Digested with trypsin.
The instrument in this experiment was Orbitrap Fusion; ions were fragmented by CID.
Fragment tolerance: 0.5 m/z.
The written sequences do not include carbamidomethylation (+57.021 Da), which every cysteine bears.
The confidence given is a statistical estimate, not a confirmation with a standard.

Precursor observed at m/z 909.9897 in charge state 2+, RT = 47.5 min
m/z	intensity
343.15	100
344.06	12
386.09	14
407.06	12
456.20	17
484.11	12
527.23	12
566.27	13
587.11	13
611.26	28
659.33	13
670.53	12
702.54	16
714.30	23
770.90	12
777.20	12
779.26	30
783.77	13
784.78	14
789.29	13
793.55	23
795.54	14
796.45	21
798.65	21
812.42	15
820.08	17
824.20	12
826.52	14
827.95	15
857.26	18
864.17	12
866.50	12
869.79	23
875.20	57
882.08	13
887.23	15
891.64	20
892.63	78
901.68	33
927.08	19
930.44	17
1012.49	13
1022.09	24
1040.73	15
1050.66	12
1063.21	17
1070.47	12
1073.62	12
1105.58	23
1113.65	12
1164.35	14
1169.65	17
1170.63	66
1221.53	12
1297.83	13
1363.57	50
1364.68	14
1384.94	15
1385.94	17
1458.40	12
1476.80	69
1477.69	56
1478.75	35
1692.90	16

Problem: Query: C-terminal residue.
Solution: K (lysine).

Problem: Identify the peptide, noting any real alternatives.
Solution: YAEASKEELEAAAIPVK - 98%

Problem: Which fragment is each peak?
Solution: 343.15 (y3) | 407.06 (a4) | 456.20 (y4) | 527.23 (y5) | 779.26 (b7) | 798.65 (y8) | 1040.73 (y10) | 1169.65 (y11) | 1221.53 (b11) | 1297.83 (y12) | 1363.57 (b13) | 1364.68 (b13 iso1) | 1384.94 (y13) | 1476.80 (b14) | 1477.69 (b14 iso1)

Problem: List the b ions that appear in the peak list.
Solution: b7, b11, b13 and b14.

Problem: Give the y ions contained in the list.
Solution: y3, y4, y5, y8, y10, y11, y12 and y13.